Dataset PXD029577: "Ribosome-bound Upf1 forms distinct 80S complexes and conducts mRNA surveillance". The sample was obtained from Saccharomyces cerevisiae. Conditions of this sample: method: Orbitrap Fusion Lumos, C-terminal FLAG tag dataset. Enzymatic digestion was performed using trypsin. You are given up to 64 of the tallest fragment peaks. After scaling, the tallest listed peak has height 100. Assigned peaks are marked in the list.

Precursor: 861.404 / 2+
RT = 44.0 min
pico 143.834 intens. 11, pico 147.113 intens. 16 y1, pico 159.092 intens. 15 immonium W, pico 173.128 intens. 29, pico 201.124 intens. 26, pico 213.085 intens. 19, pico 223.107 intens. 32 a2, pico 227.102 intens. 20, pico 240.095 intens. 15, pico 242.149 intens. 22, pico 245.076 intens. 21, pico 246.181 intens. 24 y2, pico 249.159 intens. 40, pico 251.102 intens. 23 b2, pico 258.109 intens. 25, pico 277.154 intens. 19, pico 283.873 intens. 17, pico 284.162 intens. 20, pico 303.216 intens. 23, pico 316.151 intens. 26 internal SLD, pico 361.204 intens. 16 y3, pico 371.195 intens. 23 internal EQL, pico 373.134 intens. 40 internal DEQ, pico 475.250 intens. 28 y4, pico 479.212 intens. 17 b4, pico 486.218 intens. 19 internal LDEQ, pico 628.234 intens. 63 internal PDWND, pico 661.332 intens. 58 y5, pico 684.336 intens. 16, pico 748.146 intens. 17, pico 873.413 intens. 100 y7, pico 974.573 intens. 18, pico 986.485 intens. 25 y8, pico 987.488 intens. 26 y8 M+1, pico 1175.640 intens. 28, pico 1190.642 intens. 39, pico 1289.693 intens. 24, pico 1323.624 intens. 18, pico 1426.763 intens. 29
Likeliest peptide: YSLDEQLPDWNDVK
Match confidence: 99%
PTMs: none | Monoisotopic mass: 1720.7944 Da | Source protein: Protein arginine N-methyltransferase 2 (RMT2, Q03305) | Taxon: Saccharomyces cerevisiae | Neutral mass: 1720.793 Da